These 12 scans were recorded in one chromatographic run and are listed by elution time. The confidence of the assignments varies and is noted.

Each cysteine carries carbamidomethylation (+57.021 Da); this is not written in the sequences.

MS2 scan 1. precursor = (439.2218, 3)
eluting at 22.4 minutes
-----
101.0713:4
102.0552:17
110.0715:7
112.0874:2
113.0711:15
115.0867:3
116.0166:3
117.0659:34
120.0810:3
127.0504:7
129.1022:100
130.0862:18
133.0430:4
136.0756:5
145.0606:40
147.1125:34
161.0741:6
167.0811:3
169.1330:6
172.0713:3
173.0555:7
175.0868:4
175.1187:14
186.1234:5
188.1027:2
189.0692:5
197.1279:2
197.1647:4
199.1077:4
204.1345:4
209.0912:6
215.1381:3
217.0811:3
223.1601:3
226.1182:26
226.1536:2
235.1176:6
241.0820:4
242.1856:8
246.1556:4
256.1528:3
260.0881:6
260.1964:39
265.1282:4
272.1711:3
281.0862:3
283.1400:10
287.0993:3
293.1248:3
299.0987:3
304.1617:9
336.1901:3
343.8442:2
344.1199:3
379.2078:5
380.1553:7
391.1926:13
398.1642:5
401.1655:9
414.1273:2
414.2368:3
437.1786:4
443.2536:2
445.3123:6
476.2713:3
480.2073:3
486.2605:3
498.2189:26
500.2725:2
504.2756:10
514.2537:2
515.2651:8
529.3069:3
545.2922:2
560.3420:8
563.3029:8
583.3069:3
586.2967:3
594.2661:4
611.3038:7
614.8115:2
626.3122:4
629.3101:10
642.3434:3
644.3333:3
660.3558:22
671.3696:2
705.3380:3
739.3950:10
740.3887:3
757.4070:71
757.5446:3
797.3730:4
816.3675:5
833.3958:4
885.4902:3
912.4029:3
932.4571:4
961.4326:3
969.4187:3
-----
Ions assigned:
ion	m/z
y1 +K	147.1125
y2 +L	260.1964
y4 +TD	476.2713
y5 +S	563.3029
y6 +P	660.3558
y7 +P	757.4070
y7 2+	379.2078
y8 2+ +K	443.2536
y9 2+ +N	500.2725
y11 2+ +N(deam)G	586.2967
y12 2+ +G	614.8115
b2 +SG	145.0606
b3 +N(deam)	260.0881
y1-H2O	129.1022
y1-NH3	130.0862
y2-H2O	242.1856
y5-H2O	545.2922
y6-H2O	642.3434
y7-H2O	739.3950
y7-NH3	740.3887
b2-H2O	127.0504
b4-H2O	299.0987
b5-NH3	414.1273
a2	117.0659
internal N(deam)GN	287.0993
internal GN(deam)GN	344.1199
internal PSTD	401.1655
internal PPSTD	498.2189
internal PSTDL	514.2537
internal PPSTDL	611.3038
Putative IDs:
#1 SGN(deam)GNKPPSTDLK (prob. 99%)
Elemental formula: C54H90N16O22; Taxon: Homo sapiens

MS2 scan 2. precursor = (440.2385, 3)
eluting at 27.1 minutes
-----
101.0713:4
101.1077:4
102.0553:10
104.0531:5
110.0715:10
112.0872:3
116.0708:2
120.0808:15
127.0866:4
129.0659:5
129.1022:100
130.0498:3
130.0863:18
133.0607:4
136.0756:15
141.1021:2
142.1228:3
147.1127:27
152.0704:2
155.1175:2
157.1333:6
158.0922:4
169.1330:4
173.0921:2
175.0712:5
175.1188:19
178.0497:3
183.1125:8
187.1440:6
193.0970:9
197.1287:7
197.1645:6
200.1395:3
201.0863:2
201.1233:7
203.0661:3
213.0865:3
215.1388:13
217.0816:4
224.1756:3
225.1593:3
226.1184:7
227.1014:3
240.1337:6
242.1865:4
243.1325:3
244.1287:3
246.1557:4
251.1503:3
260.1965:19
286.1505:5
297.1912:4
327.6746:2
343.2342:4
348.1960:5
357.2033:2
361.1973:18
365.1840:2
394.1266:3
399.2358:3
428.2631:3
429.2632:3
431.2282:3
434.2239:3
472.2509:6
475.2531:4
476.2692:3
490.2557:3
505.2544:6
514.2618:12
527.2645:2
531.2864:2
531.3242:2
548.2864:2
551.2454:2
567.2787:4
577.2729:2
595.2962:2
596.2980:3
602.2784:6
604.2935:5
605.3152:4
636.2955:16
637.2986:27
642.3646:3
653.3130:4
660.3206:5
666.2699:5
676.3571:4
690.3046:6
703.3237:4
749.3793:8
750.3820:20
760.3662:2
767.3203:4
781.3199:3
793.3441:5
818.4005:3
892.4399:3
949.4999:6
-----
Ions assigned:
ion	m/z
y1 +K	147.1127
y2 +I	260.1965
y4 +SE	476.2692
y5 +E	605.3152
y6 +A	676.3571
b2 +RE	286.1505
b3 +L	399.2358
b4 +D	514.2618
b5 +K	642.3646
b6 2+ +A	357.2033
y1-H2O	129.1022
y1-NH3	130.0863
y2-H2O	242.1865
b6-H2O 2+	348.1960
parent-NH3 3+	434.2239
imm(K)	101.1077
imm(E)	102.0553
imm(R-NH3)	112.0872
Putative IDs:
#1 RELDKAESEIK picked at isotope +1 (prob. 99%)
Elemental formula: C55H96N16O21; Taxon: Homo sapiens

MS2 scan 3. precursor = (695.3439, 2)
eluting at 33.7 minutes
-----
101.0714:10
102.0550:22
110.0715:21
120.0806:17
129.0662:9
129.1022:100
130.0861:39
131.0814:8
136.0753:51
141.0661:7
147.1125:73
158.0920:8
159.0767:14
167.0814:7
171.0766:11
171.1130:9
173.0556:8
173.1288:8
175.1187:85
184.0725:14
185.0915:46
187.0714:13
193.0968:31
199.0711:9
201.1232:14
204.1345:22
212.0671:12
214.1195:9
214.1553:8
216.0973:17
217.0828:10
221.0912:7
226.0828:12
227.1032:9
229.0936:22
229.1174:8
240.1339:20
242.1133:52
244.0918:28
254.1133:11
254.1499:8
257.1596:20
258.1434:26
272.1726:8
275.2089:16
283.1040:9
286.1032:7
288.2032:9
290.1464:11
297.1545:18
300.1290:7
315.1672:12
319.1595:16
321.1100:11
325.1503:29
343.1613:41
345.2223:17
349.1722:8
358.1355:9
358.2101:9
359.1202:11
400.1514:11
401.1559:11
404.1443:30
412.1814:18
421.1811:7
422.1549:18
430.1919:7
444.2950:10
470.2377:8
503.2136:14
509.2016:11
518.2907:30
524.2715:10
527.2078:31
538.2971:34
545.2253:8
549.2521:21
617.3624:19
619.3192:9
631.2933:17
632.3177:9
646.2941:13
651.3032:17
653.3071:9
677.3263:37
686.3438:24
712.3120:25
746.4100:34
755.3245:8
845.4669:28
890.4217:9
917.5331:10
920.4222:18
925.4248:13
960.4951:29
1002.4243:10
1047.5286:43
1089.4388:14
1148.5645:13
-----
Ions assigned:
ion	m/z
y1 +K	147.1125
y2 +K	275.2089
y4 +NE	518.2907
y5 +V	617.3624
y6 +E	746.4100
y7 +V	845.4669
y8 +D	960.4951
y9 +S	1047.5286
y9 2+	524.2715
y10 +T	1148.5645
b2 +(fo)-VG	185.0915
b3 +G	242.1133
b4 +T	343.1613
b5 +S	430.1919
b6 +D	545.2253
y1-H2O	129.1022
y1-NH3	130.0861
b2-H2O	167.0814
b4-H2O	325.1503
b5-H2O	412.1814
b6-H2O	527.2078
b8-H2O	755.3245
a3	214.1195
a4	315.1672
parent-H2O 2+	686.3438
internal GGT	216.0973
imm(E)	102.0550
Putative IDs:
#1 (fo)-VGGTSDVEVNEKK (prob. 90%)
Elemental formula: C57H96N16O24; Taxon: Homo sapiens

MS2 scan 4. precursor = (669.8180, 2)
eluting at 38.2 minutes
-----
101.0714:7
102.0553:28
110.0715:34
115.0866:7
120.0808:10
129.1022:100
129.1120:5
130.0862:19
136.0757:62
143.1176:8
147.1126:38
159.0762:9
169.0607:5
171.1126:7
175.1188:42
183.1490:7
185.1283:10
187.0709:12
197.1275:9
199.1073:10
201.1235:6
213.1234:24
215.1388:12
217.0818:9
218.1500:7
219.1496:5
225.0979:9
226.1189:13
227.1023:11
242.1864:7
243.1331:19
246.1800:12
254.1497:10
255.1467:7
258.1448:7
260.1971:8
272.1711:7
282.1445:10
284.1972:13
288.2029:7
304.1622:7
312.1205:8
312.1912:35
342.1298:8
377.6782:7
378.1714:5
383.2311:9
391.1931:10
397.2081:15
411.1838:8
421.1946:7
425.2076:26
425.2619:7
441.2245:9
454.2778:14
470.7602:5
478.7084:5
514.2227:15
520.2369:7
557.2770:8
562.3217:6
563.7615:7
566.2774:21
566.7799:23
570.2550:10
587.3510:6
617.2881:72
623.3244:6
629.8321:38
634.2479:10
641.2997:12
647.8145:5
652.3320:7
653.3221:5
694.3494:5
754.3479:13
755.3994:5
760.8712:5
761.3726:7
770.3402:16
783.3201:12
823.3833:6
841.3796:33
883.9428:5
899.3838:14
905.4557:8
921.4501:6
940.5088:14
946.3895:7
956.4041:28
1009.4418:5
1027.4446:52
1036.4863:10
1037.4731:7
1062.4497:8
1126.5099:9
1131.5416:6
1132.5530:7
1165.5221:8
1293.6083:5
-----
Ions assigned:
ion	m/z
y1 +R	175.1188
y2 +E	304.1622
y3 +S	391.1931
y4 +E	520.2369
y5 +P	617.2881
y6 +H	754.3479
y6 2+	377.6782
y7 +S	841.3796
y7 2+	421.1946
y8 +D	956.4041
y8 2+	478.7084
y9 +A	1027.4446
y9 2+	514.2227
y10 +V	1126.5099
y10 2+	563.7615
b2 +(fo)-AL	213.1234
b3 +V	312.1912
b4 +A	383.2311
y9-H2O	1009.4418
a2	185.1283
a3	284.1972
imm(E)	102.0553
imm(H)	110.0715
imm(R)	129.1120
Putative IDs:
#1 (fo)-ALVADSHPESER (prob. 90%)
Elemental formula: C55H87N17O22; Taxon: Homo sapiens

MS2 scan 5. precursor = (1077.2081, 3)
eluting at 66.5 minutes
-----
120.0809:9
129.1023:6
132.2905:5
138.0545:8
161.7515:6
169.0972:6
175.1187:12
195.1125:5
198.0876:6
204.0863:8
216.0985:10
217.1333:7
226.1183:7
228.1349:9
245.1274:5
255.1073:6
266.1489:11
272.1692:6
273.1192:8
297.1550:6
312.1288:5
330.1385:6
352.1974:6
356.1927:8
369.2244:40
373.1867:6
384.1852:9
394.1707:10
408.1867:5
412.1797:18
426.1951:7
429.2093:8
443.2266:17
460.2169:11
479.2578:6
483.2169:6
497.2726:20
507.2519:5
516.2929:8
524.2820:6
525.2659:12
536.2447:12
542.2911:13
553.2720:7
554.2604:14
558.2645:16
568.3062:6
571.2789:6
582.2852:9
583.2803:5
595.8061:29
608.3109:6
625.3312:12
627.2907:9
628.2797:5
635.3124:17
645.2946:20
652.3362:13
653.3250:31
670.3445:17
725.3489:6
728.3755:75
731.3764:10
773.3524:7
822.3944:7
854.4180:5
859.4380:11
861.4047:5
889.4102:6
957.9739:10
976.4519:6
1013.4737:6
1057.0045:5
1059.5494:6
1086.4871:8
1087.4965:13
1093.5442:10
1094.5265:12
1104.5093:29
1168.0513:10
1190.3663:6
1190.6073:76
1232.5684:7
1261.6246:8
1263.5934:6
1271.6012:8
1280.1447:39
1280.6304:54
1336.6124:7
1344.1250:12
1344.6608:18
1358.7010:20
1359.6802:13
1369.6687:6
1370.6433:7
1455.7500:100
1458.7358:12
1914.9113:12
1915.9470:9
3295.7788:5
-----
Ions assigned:
ion	m/z
y1 +R	175.1187
y2 +P	272.1692
y3 +P	369.2244
y4 +F	516.2929
y6 +NT	731.3764
y7 +Q	859.4380
y9 +PH	1093.5442
y10 +P	1190.6073
y10 2+	595.8061
y11 +A	1261.6246
y12 +P	1358.7010
y13 +P	1455.7500
y13 2+	728.3755
y17 2+	957.9739
y20 2+ +GQ(deam)S	1094.5265
y21 2+ +F	1168.0513
y24 2+ +PGA	1280.6304
y26 2+ +GA	1344.6608
b5	429.2093
b6 +L	542.2911
b8 +GA	670.3445
y3-NH3	352.1974
y19-H2O 2+	1057.0045
y24-H2O 2+	1271.6012
b4-H2O	297.1550
b5-NH3	412.1797
b6-H2O	524.2820
b6-NH3	525.2659
b7-NH3	582.2852
b8-H2O	652.3362
b8-NH3	653.3250
a2	129.1023
internal AP	169.0972
internal PP	195.1125
internal TN-H2O	198.0876
internal TN	216.0985
internal PF-CO	217.1333
internal QP	226.1183
internal NL	228.1349
internal PF	245.1274
internal GTN-H2O	255.1073
internal PPA	266.1489
internal GTN	273.1192
internal GGTN	330.1385
internal NLGA	356.1927
internal PGAF	373.1867
internal TFPP	443.2266
internal PFSQ	460.2169
imm(F)	120.0809
Putative IDs:
#1 VGGTNLGAPGAFGQ(deam)SPFSQPPAPPHQNTFPPR (prob. 50%)
#2 VGGTNLGAPGAFGQSPFSQ(deam)PPAPPHQNTFPPR (prob. 30%)

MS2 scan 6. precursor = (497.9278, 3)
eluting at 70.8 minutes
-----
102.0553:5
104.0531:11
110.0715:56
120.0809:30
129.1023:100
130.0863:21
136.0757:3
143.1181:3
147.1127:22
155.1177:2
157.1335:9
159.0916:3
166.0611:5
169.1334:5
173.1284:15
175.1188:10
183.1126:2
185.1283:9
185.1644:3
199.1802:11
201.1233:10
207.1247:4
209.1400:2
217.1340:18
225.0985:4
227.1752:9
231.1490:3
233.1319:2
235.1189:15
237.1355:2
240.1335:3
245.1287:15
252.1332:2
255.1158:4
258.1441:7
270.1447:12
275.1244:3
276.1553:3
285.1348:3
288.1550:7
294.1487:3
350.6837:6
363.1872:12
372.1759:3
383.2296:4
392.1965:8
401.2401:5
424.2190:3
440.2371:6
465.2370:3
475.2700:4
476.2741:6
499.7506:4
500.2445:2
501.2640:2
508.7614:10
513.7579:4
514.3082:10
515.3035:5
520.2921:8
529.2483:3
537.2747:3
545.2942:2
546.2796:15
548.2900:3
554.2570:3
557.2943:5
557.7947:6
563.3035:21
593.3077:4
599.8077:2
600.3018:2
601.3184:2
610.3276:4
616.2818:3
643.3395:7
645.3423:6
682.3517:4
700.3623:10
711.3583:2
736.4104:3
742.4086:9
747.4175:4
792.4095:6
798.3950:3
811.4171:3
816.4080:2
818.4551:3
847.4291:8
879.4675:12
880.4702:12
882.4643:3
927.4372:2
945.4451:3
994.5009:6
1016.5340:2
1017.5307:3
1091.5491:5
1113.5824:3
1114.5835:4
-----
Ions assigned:
ion	m/z
y1 +K	147.1127
y2 +E	276.1553
y3 +S	363.1872
y4 +L	476.2741
y5 +S	563.3035
y6 +H	700.3623
y6 2+	350.6837
y7 +F	847.4291
y7 2+	424.2190
y8 +F	994.5009
y9 +P	1091.5491
y9 2+	546.2796
y10 2+ +K	610.3276
b5	645.3423
b6 +F	792.4095
b7 2+ +H	465.2370
y1-H2O	129.1023
y1-NH3	130.0863
y2-H2O	258.1441
y5-H2O	545.2942
y6-H2O	682.3517
y9-H2O 2+	537.2747
y10-H2O 2+	601.3184
b2-H2O	255.1158
b8-H2O 2+	499.7506
b8-NH3 2+	500.2445
b10-H2O 2+	599.8077
b10-NH3 2+	600.3018
a2	245.1287
internal SL-CO	173.1284
internal SL-H2O	183.1126
internal SL	201.1233
internal HS	225.0985
internal SLS-H2O	270.1447
internal FH	285.1348
internal SLS	288.1550
internal PFF	392.1965
internal KPFF	520.2921
imm(E)	102.0553
imm(M)	104.0531
imm(H)	110.0715
imm(F)	120.0809
Putative IDs:
#1 (fo)-MIKPFFHSLSEK (prob. 85%)
Elemental formula: C70H106N16O18S; Taxon: Homo sapiens

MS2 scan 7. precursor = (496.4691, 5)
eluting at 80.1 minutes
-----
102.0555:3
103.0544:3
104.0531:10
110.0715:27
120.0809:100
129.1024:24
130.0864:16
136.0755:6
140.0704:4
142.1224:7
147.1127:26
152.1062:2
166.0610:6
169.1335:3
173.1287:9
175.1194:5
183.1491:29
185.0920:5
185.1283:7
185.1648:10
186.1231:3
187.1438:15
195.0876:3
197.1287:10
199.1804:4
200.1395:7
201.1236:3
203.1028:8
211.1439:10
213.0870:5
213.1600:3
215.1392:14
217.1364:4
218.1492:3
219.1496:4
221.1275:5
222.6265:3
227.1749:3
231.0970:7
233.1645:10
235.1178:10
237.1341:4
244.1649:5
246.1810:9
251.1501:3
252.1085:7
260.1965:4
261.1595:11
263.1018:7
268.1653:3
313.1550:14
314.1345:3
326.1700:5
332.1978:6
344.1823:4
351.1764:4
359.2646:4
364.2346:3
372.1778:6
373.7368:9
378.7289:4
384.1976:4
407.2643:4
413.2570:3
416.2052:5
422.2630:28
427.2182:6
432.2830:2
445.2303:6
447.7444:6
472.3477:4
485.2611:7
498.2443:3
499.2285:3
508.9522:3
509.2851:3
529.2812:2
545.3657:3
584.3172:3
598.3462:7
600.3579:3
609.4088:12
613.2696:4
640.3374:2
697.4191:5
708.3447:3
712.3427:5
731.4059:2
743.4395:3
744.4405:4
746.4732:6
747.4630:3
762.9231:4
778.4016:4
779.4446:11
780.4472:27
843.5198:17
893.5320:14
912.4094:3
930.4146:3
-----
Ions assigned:
ion	m/z
y1 +K	147.1127
y2 +V	246.1810
y3 +I	359.2646
y4 +I	472.3477
y5 +H	609.4088
y6 +H	746.4732
y6 2+	373.7368
y7 +P	843.5198
y7 2+	422.2630
y13 2+	762.9231
y13 3+	508.9522
b2 +LT	215.1392
b3 +E	344.1823
b4 +T	445.2303
y1-H2O	129.1024
y1-NH3	130.0864
b2-H2O	197.1287
b3-H2O	326.1700
b4-H2O	427.2182
a2	187.1438
internal SI-CO	173.1287
internal IP-CO	183.1491
internal IV-CO	185.1648
internal II-CO	199.1804
internal SI	201.1236
internal TE-CO	203.1028
internal IP	211.1439
internal TE-H2O	213.0870
internal IV	213.1600
internal II	227.1749
internal TE	231.0970
internal PH	235.1178
internal VH	237.1341
internal HI	251.1501
internal HN	252.1085
internal FD	263.1018
internal VHN	351.1764
internal HII	364.2346
internal PHH	372.1778
internal IPHH	485.2611
internal FVHN	498.2443
internal DFVH	499.2285
internal PHHII	598.3462
imm(E)	102.0555
imm(M)	104.0531
imm(H)	110.0715
imm(F)	120.0809
y13 3+ 13C	509.2851
Putative IDs:
#1 LTETFDFVHNVMSIPHHIIVK picked at isotope +1 (prob. 98%)
Elemental formula: C115H177N29O30S; Taxon: Homo sapiens

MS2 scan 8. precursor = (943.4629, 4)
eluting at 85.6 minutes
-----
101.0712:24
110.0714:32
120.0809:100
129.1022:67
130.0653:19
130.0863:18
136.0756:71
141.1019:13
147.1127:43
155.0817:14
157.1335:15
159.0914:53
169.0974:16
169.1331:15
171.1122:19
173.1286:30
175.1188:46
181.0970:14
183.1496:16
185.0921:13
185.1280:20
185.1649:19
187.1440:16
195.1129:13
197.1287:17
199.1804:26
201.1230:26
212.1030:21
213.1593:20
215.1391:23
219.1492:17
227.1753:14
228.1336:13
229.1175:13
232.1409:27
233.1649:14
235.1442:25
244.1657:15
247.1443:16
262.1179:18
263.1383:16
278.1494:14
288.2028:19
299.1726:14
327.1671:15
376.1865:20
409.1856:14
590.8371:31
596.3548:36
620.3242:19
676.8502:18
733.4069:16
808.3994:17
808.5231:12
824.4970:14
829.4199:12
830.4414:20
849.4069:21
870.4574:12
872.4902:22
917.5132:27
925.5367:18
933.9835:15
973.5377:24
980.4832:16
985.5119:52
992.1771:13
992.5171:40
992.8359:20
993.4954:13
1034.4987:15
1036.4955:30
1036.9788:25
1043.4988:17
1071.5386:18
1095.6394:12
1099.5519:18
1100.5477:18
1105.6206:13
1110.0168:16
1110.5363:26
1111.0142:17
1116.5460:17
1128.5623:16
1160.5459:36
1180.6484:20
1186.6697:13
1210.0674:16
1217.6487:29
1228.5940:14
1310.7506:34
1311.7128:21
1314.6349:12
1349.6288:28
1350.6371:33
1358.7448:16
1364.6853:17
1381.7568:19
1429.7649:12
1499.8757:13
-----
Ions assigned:
ion	m/z
y1 +K	147.1127
y6	620.3242
y7 +I	733.4069
y8 +H	870.4574
y19 2+	1099.5519
y21 2+ +EE	1228.5940
b7	829.4199
b9 +LE	1071.5386
b10 +G	1128.5623
b11 +W	1314.6349
y1-H2O	129.1022
y1-NH3	130.0863
y18-NH3 2+	1034.4987
imm(Q)	101.0712
imm(H)	110.0714
imm(W)	159.0914
Putative IDs:
#1 KIEDLTELEGWEELEDNEKEQITQHIADLSSK picked at isotope +1 (prob. 35%)
#2 KIEDLTELEGWEELEDN(deam)EKEQITQHIADLSSK (prob. 30%)
#3 KIEDLTELEGWEELEDNEKEQITQ(deam)HIADLSSK (prob. 15%)

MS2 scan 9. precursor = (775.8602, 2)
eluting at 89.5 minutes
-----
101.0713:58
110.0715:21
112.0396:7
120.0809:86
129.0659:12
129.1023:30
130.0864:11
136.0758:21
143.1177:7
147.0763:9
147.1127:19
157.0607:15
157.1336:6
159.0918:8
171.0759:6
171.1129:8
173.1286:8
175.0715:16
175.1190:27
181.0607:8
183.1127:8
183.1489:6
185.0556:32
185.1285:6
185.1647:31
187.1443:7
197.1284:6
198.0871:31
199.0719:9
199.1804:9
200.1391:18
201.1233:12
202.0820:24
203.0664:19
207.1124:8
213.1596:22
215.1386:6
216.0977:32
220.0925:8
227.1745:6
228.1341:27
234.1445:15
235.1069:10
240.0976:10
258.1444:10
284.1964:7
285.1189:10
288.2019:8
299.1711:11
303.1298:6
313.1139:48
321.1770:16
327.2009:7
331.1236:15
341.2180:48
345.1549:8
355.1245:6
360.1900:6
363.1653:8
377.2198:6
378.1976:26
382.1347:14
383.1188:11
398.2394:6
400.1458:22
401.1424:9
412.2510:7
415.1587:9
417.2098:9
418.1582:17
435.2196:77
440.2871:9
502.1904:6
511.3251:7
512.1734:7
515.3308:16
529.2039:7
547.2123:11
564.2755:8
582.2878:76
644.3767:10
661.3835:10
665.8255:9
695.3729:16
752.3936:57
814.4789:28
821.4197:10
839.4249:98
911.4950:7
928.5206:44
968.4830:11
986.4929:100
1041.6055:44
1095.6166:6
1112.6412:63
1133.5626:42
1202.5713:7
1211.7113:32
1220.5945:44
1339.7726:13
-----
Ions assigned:
ion	m/z
y1 +K	147.1127
y2 +S	234.1445
y3 +S	321.1770
y4 +G	378.1976
y5 +G	435.2196
y6 +F	582.2878
y7 +L	695.3729
y8 +G	752.3936
y9 +S	839.4249
y10 +F	986.4929
y11 +F	1133.5626
y12 +S	1220.5945
b2 +N(deam)S	203.0664
b3 +Q	331.1236
b4 +S	418.1582
y1-H2O	129.1023
y1-NH3	130.0864
y4-H2O	360.1900
y5-H2O	417.2098
y6-H2O	564.2755
y9-H2O	821.4197
y10-H2O	968.4830
y13-H2O 2+	665.8255
b2-H2O	185.0556
b3-H2O	313.1139
b4-H2O	400.1458
b5-H2O	547.2123
a2	175.0715
a3	303.1298
internal GL-CO	143.1177
internal GL	171.1129
internal SQ-H2O	198.0871
internal GGS	202.0820
internal SF-CO	207.1124
internal SQ	216.0977
internal SF	235.1069
internal SGL	258.1444
internal QSF-H2O	345.1549
internal QSF	363.1653
imm(Q)	101.0713
imm(F)	120.0809
Putative IDs:
#1 N(deam)SQSFFSGLFGGSSK (prob. 99%)
Elemental formula: C69H99N17O24; Taxon: Homo sapiens

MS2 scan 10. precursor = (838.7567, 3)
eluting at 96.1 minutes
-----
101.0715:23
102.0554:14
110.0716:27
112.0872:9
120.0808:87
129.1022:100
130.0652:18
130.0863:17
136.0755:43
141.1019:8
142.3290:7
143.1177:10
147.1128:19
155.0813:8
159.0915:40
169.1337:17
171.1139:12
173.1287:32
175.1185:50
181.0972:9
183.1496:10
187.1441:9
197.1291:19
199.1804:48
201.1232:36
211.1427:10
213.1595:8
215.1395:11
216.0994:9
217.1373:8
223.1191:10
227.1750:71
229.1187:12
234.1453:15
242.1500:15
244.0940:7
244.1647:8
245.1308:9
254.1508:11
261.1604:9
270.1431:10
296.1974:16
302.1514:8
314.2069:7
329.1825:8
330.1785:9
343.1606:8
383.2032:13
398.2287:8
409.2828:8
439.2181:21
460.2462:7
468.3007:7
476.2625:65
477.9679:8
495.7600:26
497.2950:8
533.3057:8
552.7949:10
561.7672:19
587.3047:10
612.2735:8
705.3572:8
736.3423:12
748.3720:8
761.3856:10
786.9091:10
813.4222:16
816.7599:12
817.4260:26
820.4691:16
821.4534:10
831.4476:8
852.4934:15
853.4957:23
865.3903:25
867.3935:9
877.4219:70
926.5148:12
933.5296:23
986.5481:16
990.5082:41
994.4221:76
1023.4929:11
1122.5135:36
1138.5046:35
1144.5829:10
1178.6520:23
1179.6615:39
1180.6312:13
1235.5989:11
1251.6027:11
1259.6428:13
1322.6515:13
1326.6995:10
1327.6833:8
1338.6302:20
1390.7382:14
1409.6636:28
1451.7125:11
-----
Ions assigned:
ion	m/z
y1 +R	175.1185
y4 +PGF	476.2625
y6 +ME	736.3423
y7 +E	865.3903
y8 +E	994.4221
y9 +K	1122.5135
y9 2+	561.7672
y10 +I	1235.5989
y11 +S	1322.6515
y12 +S	1409.6636
b6	748.3720
b7 +E	877.4219
b7 2+	439.2181
b8 +I	990.5082
b8 2+	495.7600
b12	1390.7382
y5-H2O	587.3047
b7-CH4SO	813.4222
b11-H2O	1259.6428
parent-CH4SO 3+	816.7599
internal IIS-H2O	296.1974
internal PGF	302.1514
internal IIS	314.2069
imm(E)	102.0554
imm(R-NH3)	112.0872
imm(F)	120.0808
Putative IDs:
#1 M(ox)RPSFLEIISSIKEEMEPGFR picked at isotope +2 (prob. 99%)
Elemental formula: C111H178N28O34S2; Taxon: Homo sapiens

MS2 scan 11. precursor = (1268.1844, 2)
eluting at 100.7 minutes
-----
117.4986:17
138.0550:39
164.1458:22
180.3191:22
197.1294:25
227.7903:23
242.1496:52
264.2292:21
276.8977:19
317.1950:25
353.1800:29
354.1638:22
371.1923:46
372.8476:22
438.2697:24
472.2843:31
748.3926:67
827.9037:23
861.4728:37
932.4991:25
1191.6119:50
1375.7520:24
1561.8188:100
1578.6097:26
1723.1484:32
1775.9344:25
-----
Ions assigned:
ion	m/z
y3 +AAR	317.1950
y8	748.3926
y9 +I	861.4728
y10 +A	932.4991
y13 +TSA	1191.6119
y15 +AI	1375.7520
y17 +GE	1561.8188
y19 +TI	1775.9344
b2 +QI	242.1496
b3 +E	371.1923
b3-H2O	353.1800
b3-NH3	354.1638
Putative IDs:
#1 QIELQFTIGEAITSAAIGTSSVAAR picked at isotope +1 (prob. 90%)
Elemental formula: C110H184N30O38; Taxon: Homo sapiens

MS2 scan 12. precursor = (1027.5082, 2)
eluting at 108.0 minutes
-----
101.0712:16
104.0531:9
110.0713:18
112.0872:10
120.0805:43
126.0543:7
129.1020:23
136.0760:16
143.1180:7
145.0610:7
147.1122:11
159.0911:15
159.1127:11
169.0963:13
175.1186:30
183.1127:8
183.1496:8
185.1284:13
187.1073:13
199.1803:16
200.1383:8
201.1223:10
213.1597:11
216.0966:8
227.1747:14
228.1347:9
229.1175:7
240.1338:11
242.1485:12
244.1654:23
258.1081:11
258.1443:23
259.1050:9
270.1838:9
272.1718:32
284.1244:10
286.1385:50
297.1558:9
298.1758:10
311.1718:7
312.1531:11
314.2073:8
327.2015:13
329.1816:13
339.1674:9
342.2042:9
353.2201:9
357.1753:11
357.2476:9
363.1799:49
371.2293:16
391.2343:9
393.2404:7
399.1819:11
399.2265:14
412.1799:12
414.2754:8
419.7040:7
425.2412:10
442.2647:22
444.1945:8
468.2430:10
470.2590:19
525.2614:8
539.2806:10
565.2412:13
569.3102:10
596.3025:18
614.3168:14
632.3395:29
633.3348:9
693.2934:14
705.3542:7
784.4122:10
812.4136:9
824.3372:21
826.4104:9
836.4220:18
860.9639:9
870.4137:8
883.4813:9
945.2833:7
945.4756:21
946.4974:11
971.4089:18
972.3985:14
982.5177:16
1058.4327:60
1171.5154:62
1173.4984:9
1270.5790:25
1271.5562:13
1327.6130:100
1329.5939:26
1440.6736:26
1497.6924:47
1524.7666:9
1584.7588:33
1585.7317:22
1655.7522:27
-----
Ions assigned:
ion	m/z
y1 +R	175.1186
y3 +MG	363.1799
y5 +SD	565.2412
y6 +Q	693.2934
y7 +M	824.3372
y8 +F	971.4089
y9 +S	1058.4327
y10 +I	1171.5154
y11 +V	1270.5790
y12 +G	1327.6130
y13 +I	1440.6736
y14 +G	1497.6924
y15 +S	1584.7588
b3 +N(deam)GL	286.1385
b4 +L	399.2265
b5 +A	470.2590
b7 +SG	614.3168
b9 +IG	784.4122
b10 +V	883.4813
b6-H2O	539.2806
b7-H2O	596.3025
a2	145.0610
a3	258.1443
a4	371.2293
a5	442.2647
internal IS-H2O	183.1127
internal LA	185.1284
internal LL-CO	199.1803
internal IS	201.1223
internal VI	213.1597
internal QS	216.0966
internal LL	227.1747
internal GIG	228.1347
internal GIGV	327.2015
internal LASG	329.1816
imm(Q)	101.0712
imm(M)	104.0531
imm(R-NH3)	112.0872
imm(F)	120.0805
Putative IDs:
#1 N(deam)GLLASGIGVISFMQSDMGR (prob. 98%)
Elemental formula: C87H144N24O29S2; Taxon: Homo sapiens

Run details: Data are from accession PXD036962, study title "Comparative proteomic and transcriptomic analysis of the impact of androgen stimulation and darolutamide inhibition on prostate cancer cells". Sample organism: Homo sapiens. Androgen-sensitive VCaP prostate cancer cells were stimulated with the synthetic androgen R1881 and treated with the AR antagonist darolutamide, and profiled by label-free proteomics at two time points. The study compares protein responses with transcript responses to androgen stimulation and AR inhibition. VCaP cells lysed in 5% SDS, trypsin digestion (S-trap), high-pH reverse phase fractionation into 6 fractions, 2 h nanoLC-MS/MS on Q Exactive Plus, label-free quantification with MaxQuant. The protein sample was treated with trypsin for digestion. For these measurements the instrument was Q Exactive Plus and fragmentation was done by HCD.